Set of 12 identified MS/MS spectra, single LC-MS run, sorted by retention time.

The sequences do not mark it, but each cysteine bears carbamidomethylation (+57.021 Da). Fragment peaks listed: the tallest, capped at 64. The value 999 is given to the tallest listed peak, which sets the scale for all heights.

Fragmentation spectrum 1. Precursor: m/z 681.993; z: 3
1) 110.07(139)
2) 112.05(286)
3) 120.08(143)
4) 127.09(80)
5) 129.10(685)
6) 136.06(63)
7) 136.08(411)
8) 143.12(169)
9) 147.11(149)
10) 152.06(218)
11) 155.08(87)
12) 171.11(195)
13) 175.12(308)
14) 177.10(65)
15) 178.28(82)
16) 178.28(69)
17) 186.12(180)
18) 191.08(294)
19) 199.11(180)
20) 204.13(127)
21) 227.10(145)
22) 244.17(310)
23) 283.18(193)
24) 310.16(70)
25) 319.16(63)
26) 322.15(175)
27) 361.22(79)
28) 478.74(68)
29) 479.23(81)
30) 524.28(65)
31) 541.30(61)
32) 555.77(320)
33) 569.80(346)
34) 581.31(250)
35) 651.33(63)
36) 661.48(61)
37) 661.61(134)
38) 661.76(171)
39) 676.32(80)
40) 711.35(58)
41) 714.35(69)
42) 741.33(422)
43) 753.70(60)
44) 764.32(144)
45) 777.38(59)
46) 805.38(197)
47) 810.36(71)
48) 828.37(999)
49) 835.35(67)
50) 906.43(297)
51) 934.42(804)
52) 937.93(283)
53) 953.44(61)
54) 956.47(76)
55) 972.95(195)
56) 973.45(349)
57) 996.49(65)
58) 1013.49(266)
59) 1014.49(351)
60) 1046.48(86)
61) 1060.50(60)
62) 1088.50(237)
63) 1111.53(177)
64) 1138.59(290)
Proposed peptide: VAYERGEEPGKSCGYSVR
Assignment confidence: very high
Also possible: n/a
Annotated peaks: y1 at 175.12, y3 at 361.22, y4 at 524.28, y5 at 581.31, y6 at 741.33, y7 at 828.37, y8 at 956.47, y8^2+ at 478.74, y9 at 1013.49, y10^2+ at 555.77, y17^2+ at 972.95, b2 at 171.11, b5^2+ at 310.16, b7 at 805.38, b8 at 934.42, b10 at 1088.50, y7-18 at 810.36, a2 at 143.12, a7 at 777.38, a8 at 906.43, a10 at 1060.50, prec-17^3+ at 676.32, int PG-28 at 127.09, int PG at 155.08, int GK at 186.12, int EP-28 at 199.11, int EP at 227.10, int PGK at 283.18, Imm-Y at 136.08, y8^2+ 13C at 479.23, y17^2+ 13C at 973.45

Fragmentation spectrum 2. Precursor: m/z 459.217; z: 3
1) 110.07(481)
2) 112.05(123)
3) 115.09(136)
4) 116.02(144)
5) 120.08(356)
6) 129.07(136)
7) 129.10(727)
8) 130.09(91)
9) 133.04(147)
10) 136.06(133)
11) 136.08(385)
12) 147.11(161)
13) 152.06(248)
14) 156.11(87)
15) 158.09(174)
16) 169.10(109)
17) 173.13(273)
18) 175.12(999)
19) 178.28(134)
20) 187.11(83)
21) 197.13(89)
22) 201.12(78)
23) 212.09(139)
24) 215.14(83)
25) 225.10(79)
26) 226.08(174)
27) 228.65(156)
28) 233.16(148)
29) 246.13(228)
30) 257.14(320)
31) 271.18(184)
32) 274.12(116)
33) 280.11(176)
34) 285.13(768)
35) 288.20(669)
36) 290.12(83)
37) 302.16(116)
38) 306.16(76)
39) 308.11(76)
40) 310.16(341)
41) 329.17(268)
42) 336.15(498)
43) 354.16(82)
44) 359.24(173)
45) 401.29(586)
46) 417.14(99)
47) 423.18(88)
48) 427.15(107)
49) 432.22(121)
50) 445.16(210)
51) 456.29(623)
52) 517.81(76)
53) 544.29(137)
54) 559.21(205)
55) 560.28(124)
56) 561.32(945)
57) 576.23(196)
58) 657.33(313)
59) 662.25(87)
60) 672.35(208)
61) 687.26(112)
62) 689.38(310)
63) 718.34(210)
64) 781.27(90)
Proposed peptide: HFCNQQCLLR
Assignment confidence: very high
Also possible: n/a
Annotated peaks: y1 at 175.12, y2 at 288.20, y3 at 401.29, y4 at 561.32, y5 at 689.38, b2 at 285.13, b3 at 445.16, b4 at 559.21, b4^2+ at 280.11, b5 at 687.26, y1-17 at 158.09, y2-17 at 271.18, y4-17 at 544.29, y5-17 at 672.35, b3-18 at 427.15, a2 at 257.14, int CL-28 at 246.13, int CL at 274.12, int FC at 308.11, Imm-H at 110.07, Imm-F at 120.08, Imm-C(cam) at 133.04

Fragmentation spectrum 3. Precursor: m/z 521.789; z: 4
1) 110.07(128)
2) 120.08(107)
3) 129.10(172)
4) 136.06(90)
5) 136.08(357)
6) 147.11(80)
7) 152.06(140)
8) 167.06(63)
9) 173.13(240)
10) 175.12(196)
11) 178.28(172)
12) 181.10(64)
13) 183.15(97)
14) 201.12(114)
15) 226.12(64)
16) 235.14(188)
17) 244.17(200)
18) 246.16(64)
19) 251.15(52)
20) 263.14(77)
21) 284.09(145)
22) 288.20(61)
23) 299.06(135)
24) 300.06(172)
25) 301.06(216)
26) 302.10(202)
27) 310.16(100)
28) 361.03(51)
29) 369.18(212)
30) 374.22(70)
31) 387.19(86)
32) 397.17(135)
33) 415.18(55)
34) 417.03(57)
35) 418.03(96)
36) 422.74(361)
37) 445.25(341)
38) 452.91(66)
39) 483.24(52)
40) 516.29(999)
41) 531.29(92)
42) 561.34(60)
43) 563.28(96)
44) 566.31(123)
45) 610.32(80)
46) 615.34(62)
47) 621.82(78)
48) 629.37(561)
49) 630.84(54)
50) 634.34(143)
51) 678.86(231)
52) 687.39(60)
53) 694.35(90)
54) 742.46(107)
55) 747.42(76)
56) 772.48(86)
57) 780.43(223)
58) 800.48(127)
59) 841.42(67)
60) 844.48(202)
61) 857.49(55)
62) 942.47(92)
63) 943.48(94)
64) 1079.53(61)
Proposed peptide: IHQHVLPQGQGMLSGIGRR
Assignment confidence: high
Also possible: n/a
Annotated peaks: y1 at 175.12, y8^2+ at 445.25, y11^2+ at 566.31, y13^2+ at 678.86, y13^3+ at 452.91, b2 at 251.15, b5 at 615.34, y12-17^2+ at 621.82, Imm-H at 110.07
Probable second peptide in the scan: EGDLLAAQAR (2+), giving y2 at 246.16, b3 at 302.10, y3 at 374.22, b4 at 415.18, y5 at 516.29, y6 at 629.37, y7 at 742.46, y8 at 857.49

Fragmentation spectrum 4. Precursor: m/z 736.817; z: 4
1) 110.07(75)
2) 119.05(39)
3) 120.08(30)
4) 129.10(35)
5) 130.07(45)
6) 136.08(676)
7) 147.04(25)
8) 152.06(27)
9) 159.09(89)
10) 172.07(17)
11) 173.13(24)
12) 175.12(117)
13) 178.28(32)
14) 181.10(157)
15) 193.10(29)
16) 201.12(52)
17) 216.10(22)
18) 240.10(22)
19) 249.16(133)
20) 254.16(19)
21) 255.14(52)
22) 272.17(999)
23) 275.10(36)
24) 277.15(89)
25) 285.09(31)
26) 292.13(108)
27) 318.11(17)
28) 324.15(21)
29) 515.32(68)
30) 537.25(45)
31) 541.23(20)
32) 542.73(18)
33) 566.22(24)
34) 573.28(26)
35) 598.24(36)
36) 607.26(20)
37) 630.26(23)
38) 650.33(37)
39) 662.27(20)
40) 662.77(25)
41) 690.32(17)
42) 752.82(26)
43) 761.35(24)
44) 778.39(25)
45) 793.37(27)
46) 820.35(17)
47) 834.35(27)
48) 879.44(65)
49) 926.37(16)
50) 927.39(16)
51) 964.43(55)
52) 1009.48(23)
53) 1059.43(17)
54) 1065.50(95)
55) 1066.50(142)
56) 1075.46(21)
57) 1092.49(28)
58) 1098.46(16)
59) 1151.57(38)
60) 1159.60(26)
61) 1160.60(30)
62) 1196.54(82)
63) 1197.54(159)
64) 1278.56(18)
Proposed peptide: YQQSTEHYGGTHNYWQGNGYWDPR
Assignment confidence: high
Also possible: n/a
Annotated peaks: y1 at 175.12, y2 at 272.17, y4 at 573.28, y6 at 793.37, y8 at 964.43, y9 at 1092.49, y10 at 1278.56, b2 at 292.13, y2-18 at 254.16, y2-17 at 255.14, y9-17 at 1075.46, b2-17 at 275.10, int GN at 172.07, int QS at 216.10, Imm-H at 110.07, Imm-Y at 136.08, Imm-W at 159.09

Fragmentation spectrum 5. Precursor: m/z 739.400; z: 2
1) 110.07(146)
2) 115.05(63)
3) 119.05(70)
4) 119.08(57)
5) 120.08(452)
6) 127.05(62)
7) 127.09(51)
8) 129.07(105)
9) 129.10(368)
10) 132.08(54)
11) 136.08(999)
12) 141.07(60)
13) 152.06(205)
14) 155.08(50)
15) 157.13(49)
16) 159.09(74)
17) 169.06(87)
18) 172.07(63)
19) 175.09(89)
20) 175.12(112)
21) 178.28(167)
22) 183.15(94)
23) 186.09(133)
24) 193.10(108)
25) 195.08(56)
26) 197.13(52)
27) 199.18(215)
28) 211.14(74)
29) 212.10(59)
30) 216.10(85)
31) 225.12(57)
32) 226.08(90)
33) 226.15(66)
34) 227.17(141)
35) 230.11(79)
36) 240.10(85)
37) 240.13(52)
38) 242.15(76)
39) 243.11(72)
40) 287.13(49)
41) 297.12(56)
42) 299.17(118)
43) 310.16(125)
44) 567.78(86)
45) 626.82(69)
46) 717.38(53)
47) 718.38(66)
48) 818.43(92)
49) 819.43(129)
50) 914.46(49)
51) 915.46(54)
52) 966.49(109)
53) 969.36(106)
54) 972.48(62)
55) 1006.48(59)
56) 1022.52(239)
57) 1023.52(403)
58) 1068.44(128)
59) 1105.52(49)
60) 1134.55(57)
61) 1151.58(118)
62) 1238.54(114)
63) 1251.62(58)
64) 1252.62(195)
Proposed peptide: LLTQGFTNWNKR
Assignment confidence: high
Also possible: n/a
Annotated peaks: y1 at 175.12, y5 at 717.38, y6 at 818.43, y8 at 1022.52, y10 at 1251.62, b2 at 227.17, a2 at 199.18, Imm-F at 120.08, Imm-W at 159.09

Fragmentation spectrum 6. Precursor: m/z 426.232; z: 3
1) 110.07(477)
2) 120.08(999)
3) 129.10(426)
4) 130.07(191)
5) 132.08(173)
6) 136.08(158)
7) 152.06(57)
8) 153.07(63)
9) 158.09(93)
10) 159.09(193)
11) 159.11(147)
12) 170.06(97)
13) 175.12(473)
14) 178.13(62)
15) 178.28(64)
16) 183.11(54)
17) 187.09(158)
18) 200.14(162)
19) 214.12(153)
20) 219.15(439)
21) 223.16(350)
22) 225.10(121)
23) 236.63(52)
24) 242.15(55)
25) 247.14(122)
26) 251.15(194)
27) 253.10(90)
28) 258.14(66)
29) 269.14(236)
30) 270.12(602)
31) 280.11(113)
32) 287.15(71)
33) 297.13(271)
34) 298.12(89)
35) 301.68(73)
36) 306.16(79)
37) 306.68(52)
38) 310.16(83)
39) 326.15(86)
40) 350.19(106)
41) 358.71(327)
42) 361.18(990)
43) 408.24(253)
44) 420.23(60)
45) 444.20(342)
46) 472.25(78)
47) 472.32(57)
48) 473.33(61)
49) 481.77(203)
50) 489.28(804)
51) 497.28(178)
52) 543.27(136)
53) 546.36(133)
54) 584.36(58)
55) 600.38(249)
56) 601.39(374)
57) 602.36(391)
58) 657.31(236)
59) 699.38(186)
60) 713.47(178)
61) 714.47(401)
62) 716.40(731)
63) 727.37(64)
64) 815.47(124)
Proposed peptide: QWFVNLKGER
Assignment confidence: very high
Also possible: n/a
Annotated peaks: y1 at 175.12, y3 at 361.18, y4 at 489.28, y5 at 602.36, y5^2+ at 301.68, y6 at 716.40, y6^2+ at 358.71, y7 at 815.47, y7^2+ at 408.24, y8^2+ at 481.77, y1-17 at 158.09, y4-17 at 472.25, y4-17^2+ at 236.63, y6-17 at 699.38, y6-17^2+ at 350.19, b2-18 at 297.13, b2-17 at 298.12, b3-18 at 444.20, b4-18 at 543.27, b5-18 at 657.31, a2 at 287.15, prec-18^3+ at 420.23, int VN at 214.12, int FV-28 at 219.15, int FV at 247.14, Imm-F at 120.08, Imm-W at 159.09

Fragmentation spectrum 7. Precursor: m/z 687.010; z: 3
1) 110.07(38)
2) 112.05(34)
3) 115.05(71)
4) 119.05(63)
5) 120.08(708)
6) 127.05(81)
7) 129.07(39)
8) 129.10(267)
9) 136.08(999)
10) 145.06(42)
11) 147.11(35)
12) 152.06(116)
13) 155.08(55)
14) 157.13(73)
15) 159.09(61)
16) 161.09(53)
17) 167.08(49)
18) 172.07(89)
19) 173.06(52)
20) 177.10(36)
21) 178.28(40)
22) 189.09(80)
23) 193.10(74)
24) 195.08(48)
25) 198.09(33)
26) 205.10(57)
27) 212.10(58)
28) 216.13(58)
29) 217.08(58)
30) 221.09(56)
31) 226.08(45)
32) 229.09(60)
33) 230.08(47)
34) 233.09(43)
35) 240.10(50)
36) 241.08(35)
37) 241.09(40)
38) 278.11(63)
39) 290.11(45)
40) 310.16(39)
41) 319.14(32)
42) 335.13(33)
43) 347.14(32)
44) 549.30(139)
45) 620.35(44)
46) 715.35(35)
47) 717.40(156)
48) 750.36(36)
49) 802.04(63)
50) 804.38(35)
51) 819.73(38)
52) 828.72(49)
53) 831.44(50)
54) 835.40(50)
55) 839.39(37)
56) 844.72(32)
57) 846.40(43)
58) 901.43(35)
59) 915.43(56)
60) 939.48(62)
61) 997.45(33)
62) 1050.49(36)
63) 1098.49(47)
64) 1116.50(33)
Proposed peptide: SEFKGFGTSSSLNPAPSAFK
Assignment confidence: high
Also possible: n/a
Annotated peaks: y1 at 147.11, y5 at 549.30, y6 at 620.35, y7 at 717.40, y8 at 831.44, b2 at 217.08, b16^2+ at 804.38, y1-18 at 129.10, b17-17^2+ at 839.39, a2 at 189.09, Imm-F at 120.08

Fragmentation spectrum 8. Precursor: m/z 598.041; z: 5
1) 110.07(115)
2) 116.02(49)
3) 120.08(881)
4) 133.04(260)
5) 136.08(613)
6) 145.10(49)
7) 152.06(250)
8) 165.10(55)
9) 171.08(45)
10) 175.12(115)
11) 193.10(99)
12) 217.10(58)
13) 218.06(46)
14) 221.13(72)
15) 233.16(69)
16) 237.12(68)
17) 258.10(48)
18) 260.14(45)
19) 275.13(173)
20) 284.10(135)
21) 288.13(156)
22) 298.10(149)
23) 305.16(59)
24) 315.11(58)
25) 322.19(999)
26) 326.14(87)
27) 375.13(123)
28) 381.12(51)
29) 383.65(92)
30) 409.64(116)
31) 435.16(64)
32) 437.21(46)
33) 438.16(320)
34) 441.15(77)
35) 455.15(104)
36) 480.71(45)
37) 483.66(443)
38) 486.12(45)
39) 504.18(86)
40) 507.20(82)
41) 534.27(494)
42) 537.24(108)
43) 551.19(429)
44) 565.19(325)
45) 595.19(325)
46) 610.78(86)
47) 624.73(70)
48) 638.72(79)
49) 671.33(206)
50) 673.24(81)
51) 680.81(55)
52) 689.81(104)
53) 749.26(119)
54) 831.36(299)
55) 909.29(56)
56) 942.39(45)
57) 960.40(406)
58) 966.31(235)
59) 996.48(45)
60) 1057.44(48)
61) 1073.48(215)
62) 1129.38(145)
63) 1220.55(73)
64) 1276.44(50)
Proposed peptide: HHCCPGCGYFCTAGTFLECHPDFR
Assignment confidence: very high
Also possible: n/a
Annotated peaks: y1 at 175.12, y2 at 322.19, y3 at 437.21, y4 at 534.27, y5 at 671.33, y6 at 831.36, y7 at 960.40, y7^2+ at 480.71, y8 at 1073.48, y8^2+ at 537.24, y9 at 1220.55, y9^2+ at 610.78, y11^2+ at 689.81, b2 at 275.13, b3 at 435.16, b4 at 595.19, b4^2+ at 298.10, b6 at 749.26, b6^2+ at 375.13, b7 at 909.29, b7^2+ at 455.15, b8 at 966.31, b8^2+ at 483.66, b9 at 1129.38, b9^2+ at 565.19, b10 at 1276.44, b10^2+ at 638.72, y2-17 at 305.16, y7-18 at 942.39, y11-18^2+ at 680.81, int GC at 218.06, int CPG at 315.11, int CGY at 381.12, Imm-H at 110.07, Imm-F at 120.08, Imm-C(cam) at 133.04, Imm-Y at 136.08

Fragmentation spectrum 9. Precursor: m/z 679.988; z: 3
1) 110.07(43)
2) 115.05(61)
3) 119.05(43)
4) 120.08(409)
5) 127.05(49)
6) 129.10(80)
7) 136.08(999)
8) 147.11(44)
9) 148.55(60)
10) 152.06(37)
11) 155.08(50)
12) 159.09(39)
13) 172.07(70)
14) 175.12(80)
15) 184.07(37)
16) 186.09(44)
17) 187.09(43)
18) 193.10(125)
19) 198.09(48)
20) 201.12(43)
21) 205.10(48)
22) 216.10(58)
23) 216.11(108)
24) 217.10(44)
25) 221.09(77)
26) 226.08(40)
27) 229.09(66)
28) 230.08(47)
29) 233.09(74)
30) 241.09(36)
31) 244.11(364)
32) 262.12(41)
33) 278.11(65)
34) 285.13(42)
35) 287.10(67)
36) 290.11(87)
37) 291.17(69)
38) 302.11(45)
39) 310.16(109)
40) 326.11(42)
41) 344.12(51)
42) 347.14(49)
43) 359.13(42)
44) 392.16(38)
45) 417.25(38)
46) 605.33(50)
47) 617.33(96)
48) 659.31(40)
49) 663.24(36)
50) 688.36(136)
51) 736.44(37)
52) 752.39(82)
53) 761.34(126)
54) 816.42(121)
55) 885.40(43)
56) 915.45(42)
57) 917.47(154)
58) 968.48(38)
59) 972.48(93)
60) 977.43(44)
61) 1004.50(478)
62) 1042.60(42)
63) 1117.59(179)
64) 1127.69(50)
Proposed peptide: FHGAFSGGFSAGYFNTVGSK
Assignment confidence: high
Also possible: n/a
Annotated peaks: y1 at 147.11, y3 at 291.17, y6 at 605.33, y7 at 752.39, y8 at 915.45, y9 at 972.48, b2 at 285.13, b8 at 761.34, y1-18 at 129.10, y13-17^2+ at 659.31, b10-18 at 977.43, int SAG-18 at 198.09, int SAG at 216.10, int GGF at 262.12, Imm-H at 110.07, Imm-F at 120.08, Imm-Y at 136.08

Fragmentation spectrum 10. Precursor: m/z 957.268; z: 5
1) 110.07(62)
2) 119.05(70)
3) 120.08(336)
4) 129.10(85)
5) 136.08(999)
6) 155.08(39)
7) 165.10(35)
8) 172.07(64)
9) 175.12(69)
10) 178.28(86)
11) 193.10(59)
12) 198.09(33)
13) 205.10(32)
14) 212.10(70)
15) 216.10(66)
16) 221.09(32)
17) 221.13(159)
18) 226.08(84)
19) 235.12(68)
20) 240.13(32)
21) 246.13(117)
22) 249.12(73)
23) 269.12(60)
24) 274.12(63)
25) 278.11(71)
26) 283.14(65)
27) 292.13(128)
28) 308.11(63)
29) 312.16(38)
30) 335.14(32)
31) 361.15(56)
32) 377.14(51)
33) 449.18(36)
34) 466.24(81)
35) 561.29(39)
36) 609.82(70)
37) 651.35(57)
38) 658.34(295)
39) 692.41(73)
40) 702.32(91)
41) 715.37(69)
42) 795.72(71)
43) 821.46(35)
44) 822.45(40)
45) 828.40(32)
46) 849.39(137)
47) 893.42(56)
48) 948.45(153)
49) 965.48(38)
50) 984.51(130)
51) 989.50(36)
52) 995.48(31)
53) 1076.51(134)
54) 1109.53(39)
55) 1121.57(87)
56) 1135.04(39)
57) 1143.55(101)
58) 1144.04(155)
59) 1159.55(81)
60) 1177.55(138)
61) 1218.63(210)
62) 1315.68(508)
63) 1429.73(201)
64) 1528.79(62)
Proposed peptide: TFTSQHFVQTPNKPDVTNENVFCIYQSAVNPPHYELIYQR
Assignment confidence: high
Also possible: n/a
Annotated peaks: y1 at 175.12, y3 at 466.24, y5 at 692.41, y6 at 821.46, y7 at 984.51, y8 at 1121.57, y8^2+ at 561.29, y9 at 1218.63, y9^2+ at 609.82, y10 at 1315.68, y10^2+ at 658.34, y11 at 1429.73, y11^2+ at 715.37, y12 at 1528.79, y16^2+ at 989.50, b2 at 249.12, b6 at 702.32, b7 at 849.39, b8 at 948.45, b9 at 1076.51, b10 at 1177.55, b20^2+ at 1143.55, b21^3+ at 795.72, b10-18 at 1159.55, b20-17^2+ at 1135.04, a2 at 221.13, int SQ-18 at 198.09, int PN at 212.10, int SQ at 216.10, int PH at 235.12, int CI-28 at 246.13, int CI at 274.12, int YQ at 292.13, int FC at 308.11, int PDV at 312.16, int PNKPDV at 651.35, Imm-H at 110.07, Imm-F at 120.08, Imm-Y at 136.08, b20^2+ 13C at 1144.04

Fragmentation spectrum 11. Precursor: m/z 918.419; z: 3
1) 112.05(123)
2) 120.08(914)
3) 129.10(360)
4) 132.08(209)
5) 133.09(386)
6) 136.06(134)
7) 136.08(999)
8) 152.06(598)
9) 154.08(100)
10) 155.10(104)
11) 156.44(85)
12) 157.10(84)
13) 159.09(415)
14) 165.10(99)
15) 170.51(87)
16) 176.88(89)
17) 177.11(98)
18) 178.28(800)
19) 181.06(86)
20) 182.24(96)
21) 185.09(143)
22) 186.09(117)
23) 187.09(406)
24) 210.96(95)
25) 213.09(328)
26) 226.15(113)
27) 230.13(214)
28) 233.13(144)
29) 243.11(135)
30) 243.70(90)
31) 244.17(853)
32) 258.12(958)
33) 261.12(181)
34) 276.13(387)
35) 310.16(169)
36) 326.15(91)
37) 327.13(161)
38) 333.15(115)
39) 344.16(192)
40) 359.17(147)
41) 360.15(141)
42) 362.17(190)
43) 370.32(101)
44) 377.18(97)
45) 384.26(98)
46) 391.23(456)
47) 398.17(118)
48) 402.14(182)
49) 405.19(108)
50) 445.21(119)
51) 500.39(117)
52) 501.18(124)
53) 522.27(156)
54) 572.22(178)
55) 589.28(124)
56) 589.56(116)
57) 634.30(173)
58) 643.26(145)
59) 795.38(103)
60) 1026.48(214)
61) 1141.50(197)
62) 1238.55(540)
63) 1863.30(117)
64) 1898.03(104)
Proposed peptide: AWFQTPYTTFGQSPDGCSTVMFPK
Assignment confidence: high
Also possible: n/a
Annotated peaks: y2 at 244.17, y3 at 391.23, y4 at 522.27, y9 at 1026.48, y10 at 1141.50, y11 at 1238.55, b2 at 258.12, b3 at 405.19, b5 at 634.30, y1-18 at 129.10, y2-18 at 226.15, a2 at 230.13, int SP-28 at 157.10, int SP at 185.09, int GQ at 186.09, int PD at 213.09, int PY-28 at 233.13, int PY at 261.12, int FQ at 276.13, int FGQ at 333.15, int TPY-18 at 344.16, int FQT-18 at 359.17, int TPY at 362.17, int FQT at 377.18, Imm-F at 120.08, Imm-Y at 136.08, Imm-W at 159.09

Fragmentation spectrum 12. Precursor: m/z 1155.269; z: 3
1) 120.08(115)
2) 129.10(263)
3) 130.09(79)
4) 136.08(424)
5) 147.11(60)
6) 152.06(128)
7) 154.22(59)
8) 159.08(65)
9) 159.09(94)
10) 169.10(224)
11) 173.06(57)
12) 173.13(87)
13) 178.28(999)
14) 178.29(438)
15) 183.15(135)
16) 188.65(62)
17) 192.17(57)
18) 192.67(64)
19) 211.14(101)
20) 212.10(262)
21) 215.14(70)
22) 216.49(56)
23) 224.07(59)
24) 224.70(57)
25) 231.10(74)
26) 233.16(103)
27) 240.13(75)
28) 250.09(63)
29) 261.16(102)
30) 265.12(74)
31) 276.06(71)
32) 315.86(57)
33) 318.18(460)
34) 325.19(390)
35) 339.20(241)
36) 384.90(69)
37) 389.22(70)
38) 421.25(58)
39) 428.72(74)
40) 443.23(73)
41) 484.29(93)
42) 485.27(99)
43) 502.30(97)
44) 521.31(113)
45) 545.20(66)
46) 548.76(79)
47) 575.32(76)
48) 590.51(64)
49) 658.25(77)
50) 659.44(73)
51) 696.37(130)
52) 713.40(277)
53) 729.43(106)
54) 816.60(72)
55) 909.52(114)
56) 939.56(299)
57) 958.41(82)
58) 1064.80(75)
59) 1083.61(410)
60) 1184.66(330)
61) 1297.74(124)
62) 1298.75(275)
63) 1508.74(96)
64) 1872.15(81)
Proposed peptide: FLGAPNLPVYTVDCSSSGTSILTGSPIQVQNIK
Assignment confidence: high
Also possible: n/a
Annotated peaks: y1 at 147.11, y4 at 502.30, y6 at 729.43, y8 at 939.56, y10 at 1083.61, y11 at 1184.66, y12 at 1297.74, b2 at 261.16, b3 at 318.18, b4 at 389.22, b7 at 713.40, b9 at 909.52, y1-18 at 129.10, y1-17 at 130.09, y4-18 at 484.29, y4-17 at 485.27, b7-17 at 696.37, a2 at 233.16, int PNL at 325.19, int PIQ at 339.20, int PNLPV at 521.31, Imm-F at 120.08, Imm-Y at 136.08

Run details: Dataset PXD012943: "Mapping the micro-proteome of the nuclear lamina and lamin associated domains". Sample organism: Mus musculus. Proteolytic enzyme: trypsin. Mass spectrometer LTQ Orbitrap, fragmentation HCD.